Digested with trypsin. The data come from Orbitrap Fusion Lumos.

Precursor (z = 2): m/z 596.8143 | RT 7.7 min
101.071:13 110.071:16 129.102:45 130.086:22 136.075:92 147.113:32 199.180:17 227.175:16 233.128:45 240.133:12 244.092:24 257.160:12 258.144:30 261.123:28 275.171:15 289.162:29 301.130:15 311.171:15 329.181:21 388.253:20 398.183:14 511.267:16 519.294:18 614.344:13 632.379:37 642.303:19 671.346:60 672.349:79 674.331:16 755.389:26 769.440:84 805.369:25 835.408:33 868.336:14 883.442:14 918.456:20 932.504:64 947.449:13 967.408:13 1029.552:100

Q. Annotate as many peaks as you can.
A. 101.07 Q immonium, 110.07 H immonium, 129.10 y1-H2O, 130.09 y1-NH3, 136.08 Y immonium, 147.11 y1, 233.13 a2, 257.16 y2-H2O, 258.14 y2-NH3, 261.12 b2, 275.17 y2, 301.13 int YH, 388.25 y3, 398.18 int PYH, 511.27 int PYHL, 519.29 y4, 632.38 y5, 642.30 int PYHLM, 674.33 b5, 755.39 int PYHLML, 769.44 y6, 805.37 b6, 918.46 b7, 932.50 y7, 1029.55 y8

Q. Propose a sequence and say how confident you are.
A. YPYHLMLQK, high, 99%

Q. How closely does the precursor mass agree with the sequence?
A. m/z (calc) = 596.8128; error = +2.5 ppm.

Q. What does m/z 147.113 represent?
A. The m/z 147.113 peak is y1, meaning the last residue (K), charge 1+.

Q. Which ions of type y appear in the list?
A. y1, y2, y3, y4, y5, y6, y7 and y8.